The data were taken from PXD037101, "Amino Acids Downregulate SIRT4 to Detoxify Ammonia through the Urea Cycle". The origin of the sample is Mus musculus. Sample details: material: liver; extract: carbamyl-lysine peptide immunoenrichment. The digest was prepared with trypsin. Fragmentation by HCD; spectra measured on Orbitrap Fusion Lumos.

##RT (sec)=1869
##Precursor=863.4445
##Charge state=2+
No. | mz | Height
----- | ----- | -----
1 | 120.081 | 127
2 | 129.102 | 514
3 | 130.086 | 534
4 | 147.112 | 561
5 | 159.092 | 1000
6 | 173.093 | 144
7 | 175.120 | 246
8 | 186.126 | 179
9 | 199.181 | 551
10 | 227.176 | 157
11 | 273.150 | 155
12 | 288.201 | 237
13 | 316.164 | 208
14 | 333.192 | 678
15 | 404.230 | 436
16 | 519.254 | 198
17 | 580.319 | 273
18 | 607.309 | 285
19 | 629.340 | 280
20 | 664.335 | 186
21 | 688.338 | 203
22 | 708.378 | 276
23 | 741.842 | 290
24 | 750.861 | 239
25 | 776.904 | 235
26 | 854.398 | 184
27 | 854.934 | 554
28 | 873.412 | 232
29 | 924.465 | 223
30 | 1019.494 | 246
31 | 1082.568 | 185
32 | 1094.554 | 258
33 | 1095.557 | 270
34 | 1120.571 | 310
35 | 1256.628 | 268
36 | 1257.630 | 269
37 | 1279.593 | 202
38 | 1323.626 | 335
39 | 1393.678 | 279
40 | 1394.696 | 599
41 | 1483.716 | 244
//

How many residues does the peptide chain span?
The peptide is 14 residues long.

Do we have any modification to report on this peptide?
No, none.

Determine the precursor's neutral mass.
1724.874 Da, from (m/z − 1.00728) × 2.

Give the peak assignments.
y1 at 147.112, y2 at 333.192, y3 at 404.230, y4 at 519.254, y10 at 1256.628, b2 at 227.176, b5 at 607.309, b6 at 708.378, b9 at 1094.554, b12 at 1393.678, y1-H2O at 129.102, y1-NH3 at 130.086, y2-NH3 at 316.164, y7-NH3 at 873.412, y12-NH3++ at 741.842, b12-H2O++ at 688.338, a2 at 199.181, p-NH3++ at 854.934, imm. W at 159.092, b9 iso1 at 1095.557, y10 iso1 at 1257.630

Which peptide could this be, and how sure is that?
- LLQDHTKEELDAWK (prob. 0.99)

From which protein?
von Willebrand factor A domain-containing protein 8 (Vwa8, Q8CC88), residues 214 to 227.

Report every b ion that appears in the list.
b2, b5, b6, b9 and b12.

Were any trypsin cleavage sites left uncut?
1 altogether: after K7.